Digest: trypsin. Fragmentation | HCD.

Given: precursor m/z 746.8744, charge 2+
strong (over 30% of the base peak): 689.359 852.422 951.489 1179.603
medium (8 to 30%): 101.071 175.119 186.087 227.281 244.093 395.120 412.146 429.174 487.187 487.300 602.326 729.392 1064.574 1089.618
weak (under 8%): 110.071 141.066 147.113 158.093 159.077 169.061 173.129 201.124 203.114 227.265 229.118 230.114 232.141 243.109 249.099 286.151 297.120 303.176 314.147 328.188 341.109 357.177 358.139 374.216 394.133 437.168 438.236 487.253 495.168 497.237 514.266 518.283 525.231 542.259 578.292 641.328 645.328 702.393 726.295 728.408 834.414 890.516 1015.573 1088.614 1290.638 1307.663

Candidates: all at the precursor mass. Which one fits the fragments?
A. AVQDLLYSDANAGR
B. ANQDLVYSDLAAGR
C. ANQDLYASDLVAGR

B fits best. Ion matches (b and y): 3 for A, 17 for B and 11 for C.

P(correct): 99%
Assigned peaks: 101.071: Imm-Q; 158.093: a2; 169.061: b2-NH3; 175.119: y1; 186.087: b2; 201.124: int DL-CO; 229.118: int DL; 232.141: y2; 243.109: int NQ; 244.093: int QD; 286.151: a3; 297.120: b3-NH3; 303.176: y3; 314.147: b3; 328.188: int DLV; 357.177: int QDL; 358.139: int NQD; 374.216: y4; 412.146: b4-NH3; 429.174: b4; 487.300: y5; 514.266: a5; 525.231: b5-NH3; 542.259: b5; 602.326: y6; 641.328: b6; 645.328: y12-H2O²⁺; 689.359: y7; 834.414: y8-H2O; 852.422: y8; 951.489: y9; 1064.574: y10; 1179.603: y11; 1290.638: y12-NH3; 1307.663: y12